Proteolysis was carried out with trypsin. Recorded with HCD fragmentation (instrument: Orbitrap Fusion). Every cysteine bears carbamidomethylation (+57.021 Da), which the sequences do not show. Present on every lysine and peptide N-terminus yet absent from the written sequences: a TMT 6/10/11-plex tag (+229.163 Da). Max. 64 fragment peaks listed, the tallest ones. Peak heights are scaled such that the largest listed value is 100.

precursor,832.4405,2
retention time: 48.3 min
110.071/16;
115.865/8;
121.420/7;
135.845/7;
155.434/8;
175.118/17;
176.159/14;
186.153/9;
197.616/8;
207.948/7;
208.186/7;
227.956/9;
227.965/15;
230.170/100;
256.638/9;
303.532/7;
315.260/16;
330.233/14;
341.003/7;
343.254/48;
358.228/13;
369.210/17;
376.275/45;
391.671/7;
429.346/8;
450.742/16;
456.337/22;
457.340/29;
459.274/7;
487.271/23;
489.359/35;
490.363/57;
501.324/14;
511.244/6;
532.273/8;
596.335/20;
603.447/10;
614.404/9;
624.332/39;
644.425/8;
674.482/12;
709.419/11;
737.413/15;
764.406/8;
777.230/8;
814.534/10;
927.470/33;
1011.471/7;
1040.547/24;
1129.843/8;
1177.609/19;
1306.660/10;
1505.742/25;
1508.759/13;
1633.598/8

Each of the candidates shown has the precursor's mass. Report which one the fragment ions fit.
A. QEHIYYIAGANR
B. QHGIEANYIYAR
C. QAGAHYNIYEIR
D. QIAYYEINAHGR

A
Compare the matched b and y ions: 11 for A, 3 for B, 4 for C and 3 for D.

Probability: 99%
Explained peaks: 230.170 cleaved tag | 624.332 b3 | 927.470 y8 | 1040.547 y9 | 487.271 b2 | 596.335 a3 | 1177.609 y10 | 175.118 y1 | 110.071 imm. H | 737.413 b4 | 330.233 a1 | 358.228 b1 | 709.419 a4 | 1306.660 y11 | 764.406 y7 | 532.273 b6^2 | 459.274 a2